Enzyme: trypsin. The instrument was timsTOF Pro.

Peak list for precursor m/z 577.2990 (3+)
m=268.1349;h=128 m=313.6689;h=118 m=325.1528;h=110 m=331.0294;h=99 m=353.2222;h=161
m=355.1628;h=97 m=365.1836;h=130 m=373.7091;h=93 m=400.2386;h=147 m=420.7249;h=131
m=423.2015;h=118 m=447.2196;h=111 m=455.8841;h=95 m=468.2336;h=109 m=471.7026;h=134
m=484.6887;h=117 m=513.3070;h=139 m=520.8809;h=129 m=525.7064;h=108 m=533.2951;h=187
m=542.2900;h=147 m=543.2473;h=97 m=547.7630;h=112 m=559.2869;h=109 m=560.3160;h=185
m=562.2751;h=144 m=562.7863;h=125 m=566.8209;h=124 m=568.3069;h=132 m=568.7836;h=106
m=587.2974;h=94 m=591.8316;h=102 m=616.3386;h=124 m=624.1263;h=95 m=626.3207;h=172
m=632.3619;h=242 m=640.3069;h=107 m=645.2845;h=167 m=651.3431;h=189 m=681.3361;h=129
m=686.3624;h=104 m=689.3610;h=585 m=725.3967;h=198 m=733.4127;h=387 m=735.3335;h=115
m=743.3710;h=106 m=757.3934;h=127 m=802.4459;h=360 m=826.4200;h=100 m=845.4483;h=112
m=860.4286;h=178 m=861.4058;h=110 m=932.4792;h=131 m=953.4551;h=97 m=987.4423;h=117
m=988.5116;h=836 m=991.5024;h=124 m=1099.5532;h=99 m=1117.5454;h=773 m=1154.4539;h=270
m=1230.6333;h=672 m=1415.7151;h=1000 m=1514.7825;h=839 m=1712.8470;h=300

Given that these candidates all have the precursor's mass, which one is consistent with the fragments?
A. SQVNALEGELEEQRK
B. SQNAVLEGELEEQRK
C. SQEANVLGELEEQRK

Candidate A, SQVNALEGELEEQRK. The counts of b and y ions that match are 10 for A, 8 for B and 5 for C.

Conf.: 99%
Ions assigned: 560.3160 (y4); 689.3610 (y5); 802.4459 (y6); 988.5116 (y8); 1117.5454 (y9); 559.2869 (y9²⁺); 1230.6333 (y10); 651.3431 (y11²⁺); 1415.7151 (y12); 1514.7825 (y13); 1099.5532 (y9-H2O)